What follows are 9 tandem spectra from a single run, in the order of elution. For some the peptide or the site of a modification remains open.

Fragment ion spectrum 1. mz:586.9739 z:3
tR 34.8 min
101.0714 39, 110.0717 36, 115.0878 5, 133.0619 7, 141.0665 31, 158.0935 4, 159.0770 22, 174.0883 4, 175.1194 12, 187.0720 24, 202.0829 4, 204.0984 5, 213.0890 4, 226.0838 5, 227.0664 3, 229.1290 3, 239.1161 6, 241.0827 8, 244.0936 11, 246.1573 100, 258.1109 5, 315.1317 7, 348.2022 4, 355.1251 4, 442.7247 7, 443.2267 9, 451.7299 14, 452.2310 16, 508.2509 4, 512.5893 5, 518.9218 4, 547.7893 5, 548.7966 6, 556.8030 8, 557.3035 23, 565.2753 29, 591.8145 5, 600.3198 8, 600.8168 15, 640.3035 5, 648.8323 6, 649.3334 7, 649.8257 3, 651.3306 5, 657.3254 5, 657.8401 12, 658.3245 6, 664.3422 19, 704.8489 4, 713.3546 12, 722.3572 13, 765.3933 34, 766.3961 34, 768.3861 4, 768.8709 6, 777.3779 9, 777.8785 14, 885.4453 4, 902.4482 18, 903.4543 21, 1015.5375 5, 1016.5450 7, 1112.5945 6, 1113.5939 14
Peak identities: nothing assigned
Peptide call: none found

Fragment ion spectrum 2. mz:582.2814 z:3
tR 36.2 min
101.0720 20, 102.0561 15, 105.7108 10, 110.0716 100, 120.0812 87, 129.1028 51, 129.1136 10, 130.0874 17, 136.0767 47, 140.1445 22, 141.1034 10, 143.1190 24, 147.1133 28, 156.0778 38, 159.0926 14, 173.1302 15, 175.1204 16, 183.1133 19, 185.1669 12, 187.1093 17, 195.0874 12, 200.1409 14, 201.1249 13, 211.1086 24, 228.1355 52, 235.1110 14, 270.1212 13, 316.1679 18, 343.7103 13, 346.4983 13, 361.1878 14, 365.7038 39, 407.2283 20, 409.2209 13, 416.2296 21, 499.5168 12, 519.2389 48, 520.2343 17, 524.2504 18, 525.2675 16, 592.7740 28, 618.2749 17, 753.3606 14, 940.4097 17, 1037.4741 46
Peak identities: y1+ at 156.0778; y2+ at 270.1212; y6+ at 618.2749; y9+ at 940.4097; y10+ at 1037.4741; y10++ at 519.2389; y11++ at 592.7740; b2+ at 228.1355; b2-NH3+ at 211.1086; a2+ at 200.1409; internal SV at 187.1093; internal GH at 195.0874; internal FS at 235.1110; Imm-Q at 101.0720; Imm-H at 110.0716; Imm-F at 120.0812
Peptide call: INFSVFPGHQGGPHNH [0.90]

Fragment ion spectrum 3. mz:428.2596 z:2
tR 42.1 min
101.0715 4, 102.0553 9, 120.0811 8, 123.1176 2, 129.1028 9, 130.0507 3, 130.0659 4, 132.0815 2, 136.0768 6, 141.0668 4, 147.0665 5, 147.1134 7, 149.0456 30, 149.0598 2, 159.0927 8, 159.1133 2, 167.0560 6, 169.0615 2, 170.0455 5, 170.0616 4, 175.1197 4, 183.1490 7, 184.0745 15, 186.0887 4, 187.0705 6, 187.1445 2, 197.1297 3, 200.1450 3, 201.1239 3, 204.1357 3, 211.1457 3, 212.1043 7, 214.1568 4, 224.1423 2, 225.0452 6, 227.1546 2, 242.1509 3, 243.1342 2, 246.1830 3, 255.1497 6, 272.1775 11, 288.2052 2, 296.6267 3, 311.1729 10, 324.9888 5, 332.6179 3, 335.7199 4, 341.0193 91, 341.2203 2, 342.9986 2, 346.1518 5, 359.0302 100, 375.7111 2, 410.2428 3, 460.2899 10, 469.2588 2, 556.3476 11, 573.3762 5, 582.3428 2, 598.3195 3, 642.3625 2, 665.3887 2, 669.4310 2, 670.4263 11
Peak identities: y1+ at 175.1197; y2+ at 288.2052; y4+ at 460.2899; y5+ at 573.3762; y6+ at 670.4263; y6++ at 335.7199; b2+ at 186.0887; y5-NH3+ at 556.3476; b2-NH3+ at 169.0615; a3+ at 255.1497
Peptide call: ANPIATIR [0.70]

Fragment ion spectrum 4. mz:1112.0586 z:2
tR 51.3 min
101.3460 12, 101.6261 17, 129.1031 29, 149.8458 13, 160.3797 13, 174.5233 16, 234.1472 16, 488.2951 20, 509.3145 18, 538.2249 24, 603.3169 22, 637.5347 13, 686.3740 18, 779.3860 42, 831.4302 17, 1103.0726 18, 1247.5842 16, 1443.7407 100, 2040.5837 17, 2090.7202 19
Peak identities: y4+ at 488.2951; y5+ at 603.3169; y7+ at 831.4302; y13+ at 1443.7407; b6+ at 779.3860; y1-H2O+ at 129.1031
Peptide call: KYMDQLPVSSELDIDQNVK as its M+1 isotope [0.60]

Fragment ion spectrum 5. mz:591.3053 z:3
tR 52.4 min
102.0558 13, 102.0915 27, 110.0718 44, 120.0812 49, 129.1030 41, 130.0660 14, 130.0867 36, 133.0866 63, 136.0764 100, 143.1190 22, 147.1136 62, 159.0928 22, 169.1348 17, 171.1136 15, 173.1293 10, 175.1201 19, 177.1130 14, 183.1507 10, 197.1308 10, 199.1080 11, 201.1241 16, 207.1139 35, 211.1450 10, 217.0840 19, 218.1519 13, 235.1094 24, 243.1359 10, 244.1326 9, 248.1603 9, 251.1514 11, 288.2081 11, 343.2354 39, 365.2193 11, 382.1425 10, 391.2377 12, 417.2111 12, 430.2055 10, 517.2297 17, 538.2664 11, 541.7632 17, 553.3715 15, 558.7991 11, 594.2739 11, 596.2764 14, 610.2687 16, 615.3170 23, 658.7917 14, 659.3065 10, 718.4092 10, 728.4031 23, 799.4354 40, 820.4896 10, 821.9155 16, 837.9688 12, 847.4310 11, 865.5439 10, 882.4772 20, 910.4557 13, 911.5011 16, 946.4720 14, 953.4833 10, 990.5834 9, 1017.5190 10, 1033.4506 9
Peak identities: y1+ at 147.1136; y3+ at 343.2354; y5+ at 553.3715; y8+ at 911.5011; b2+ at 217.0840; b5+ at 538.2664; b9+ at 1033.4506; b9++ at 517.2297; b10++ at 610.2687; b11++ at 658.7917; y1-H2O+ at 129.1030; y1-NH3+ at 130.0867; Imm-H at 110.0718; Imm-W at 159.0928
Peptide call: TDLHAWHGDWPLPVK [0.99]

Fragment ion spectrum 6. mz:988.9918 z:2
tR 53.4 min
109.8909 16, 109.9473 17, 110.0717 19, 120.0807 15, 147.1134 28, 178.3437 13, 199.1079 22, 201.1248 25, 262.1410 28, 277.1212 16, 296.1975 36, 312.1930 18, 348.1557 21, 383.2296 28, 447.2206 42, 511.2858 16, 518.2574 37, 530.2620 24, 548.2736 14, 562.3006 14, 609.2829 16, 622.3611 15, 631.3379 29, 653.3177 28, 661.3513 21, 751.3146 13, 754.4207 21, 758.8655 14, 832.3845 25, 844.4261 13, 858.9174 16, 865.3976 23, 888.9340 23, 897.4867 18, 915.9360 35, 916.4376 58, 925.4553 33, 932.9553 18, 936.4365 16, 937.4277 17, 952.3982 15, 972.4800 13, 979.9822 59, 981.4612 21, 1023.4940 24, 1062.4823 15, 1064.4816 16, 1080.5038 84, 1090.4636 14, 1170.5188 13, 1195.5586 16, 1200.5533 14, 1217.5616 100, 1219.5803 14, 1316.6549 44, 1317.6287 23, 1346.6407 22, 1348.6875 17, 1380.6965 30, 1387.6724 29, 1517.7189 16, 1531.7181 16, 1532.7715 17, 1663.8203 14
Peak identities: y1+ at 147.1134; y2+ at 262.1410; y4+ at 447.2206; y5+ at 518.2574; y6+ at 631.3379; y8+ at 865.3976; y9+ at 936.4365; y11+ at 1080.5038; y12+ at 1217.5616; y12++ at 609.2829; y14+ at 1387.6724; y15++ at 758.8655; y16++ at 832.3845; y17++ at 888.9340; b2+ at 201.1248; b6+ at 661.3513; b8+ at 897.4867; b13+ at 1346.6407; b18++ at 915.9360; y7-NH3+ at 751.3146; y11-H2O+ at 1062.4823; b3-H2O+ at 296.1975; prec-H2O++ at 979.9822; internal FE at 277.1212; internal FEA at 348.1557; Imm-H at 110.0717; Imm-F at 120.0807; b18++ isotope at 916.4376
Peptide call: ISIFEAVHGSAPDIAGQDK + a sodium ion in place of a proton (+21.982 Da) (site open) [0.90]

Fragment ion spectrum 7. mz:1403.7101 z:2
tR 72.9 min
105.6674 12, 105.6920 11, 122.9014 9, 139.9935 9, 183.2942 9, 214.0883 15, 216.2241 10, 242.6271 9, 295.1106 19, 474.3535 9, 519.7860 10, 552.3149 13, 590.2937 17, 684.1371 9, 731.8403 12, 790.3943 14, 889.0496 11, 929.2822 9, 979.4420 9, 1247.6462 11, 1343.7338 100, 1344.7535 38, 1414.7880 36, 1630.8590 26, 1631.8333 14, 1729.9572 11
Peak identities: y5+ at 590.2937; y7+ at 790.3943; y12+ at 1343.7338; y13+ at 1414.7880; y15+ at 1630.8590; b2+ at 295.1106; y23-H2O++ at 1247.6462; internal PQLNV at 552.3149
Peptide call: FM[+15.9949]TTQPQLNVTDAPPVLFTVQDTAR [0.90]

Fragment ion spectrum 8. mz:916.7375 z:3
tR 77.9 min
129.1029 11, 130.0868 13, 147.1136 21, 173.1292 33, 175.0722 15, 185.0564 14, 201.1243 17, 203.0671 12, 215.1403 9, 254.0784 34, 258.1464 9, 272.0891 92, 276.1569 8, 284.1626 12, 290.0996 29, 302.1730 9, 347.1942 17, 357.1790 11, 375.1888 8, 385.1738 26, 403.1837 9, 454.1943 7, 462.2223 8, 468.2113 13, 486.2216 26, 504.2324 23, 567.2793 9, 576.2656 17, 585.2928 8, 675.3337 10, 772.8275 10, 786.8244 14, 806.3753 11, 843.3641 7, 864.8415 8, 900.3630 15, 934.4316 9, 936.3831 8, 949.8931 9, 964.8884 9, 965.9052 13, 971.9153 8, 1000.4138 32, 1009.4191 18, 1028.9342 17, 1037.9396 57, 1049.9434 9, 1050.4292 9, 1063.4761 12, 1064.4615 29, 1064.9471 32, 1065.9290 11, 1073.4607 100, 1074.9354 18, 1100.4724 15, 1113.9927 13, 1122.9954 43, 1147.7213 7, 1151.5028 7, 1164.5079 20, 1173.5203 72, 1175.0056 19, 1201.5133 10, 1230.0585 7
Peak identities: y1+ at 147.1136; y2+ at 276.1569; y3+ at 347.1942; y4+ at 462.2223; y5+ at 576.2656; y6+ at 675.3337; y7+ at 806.3753; y8+ at 934.4316; y9+ at 1063.4761; y17++ at 965.9052; y18++ at 1009.4191; y19++ at 1037.9396; y20++ at 1073.4607; y21++ at 1122.9954; y22++ at 1173.5203; y23++ at 1230.0585; b2+ at 203.0671; b3+ at 290.0996; b4+ at 403.1837; b5+ at 504.2324; y1-H2O+ at 129.1029; y1-NH3+ at 130.0868; y2-H2O+ at 258.1464; y18-H2O++ at 1000.4138; y19-H2O++ at 1028.9342; y20-NH3++ at 1064.9471; y21-H2O++ at 1113.9927; y22-H2O++ at 1164.5079; b2-H2O+ at 185.0564; b3-H2O+ at 272.0891; b4-H2O+ at 385.1738; b5-H2O+ at 486.2216; b6-H2O+ at 585.2928; a2+ at 175.0722; a4+ at 375.1888; internal SI-CO at 173.1292; internal SI at 201.1243; internal IT at 215.1403; internal SIT-H2O at 284.1626; internal SIT at 302.1730
Peptide call: DSSITVAGSSGLSENEIEQMVNDAEK and a calcium ion in place of two protons (+37.947 Da), position not fixed by the fragments [0.90]

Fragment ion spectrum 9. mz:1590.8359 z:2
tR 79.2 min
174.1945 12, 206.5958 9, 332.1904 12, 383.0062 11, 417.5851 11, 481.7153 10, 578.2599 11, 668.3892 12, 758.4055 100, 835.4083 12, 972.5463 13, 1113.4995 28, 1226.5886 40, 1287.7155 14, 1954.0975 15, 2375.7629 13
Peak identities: y3+ at 332.1904; y7+ at 758.4055; y9+ at 972.5463; y20+ at 1954.0975; b4+ at 578.2599; b8+ at 1113.4995; b9+ at 1226.5886
Peptide call: YDIWYDKEIPITTAALGGTVTIPTVEGQK as its M+1 isotope [0.60]

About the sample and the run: The origin of the sample is Saccharomyces cerevisiae. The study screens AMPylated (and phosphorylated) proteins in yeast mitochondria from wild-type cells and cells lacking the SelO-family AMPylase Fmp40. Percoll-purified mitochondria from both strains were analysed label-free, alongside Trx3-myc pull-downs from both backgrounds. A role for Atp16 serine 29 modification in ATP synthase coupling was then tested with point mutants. Proteins were subjected to digestion with trypsin. Acquired with HCD fragmentation.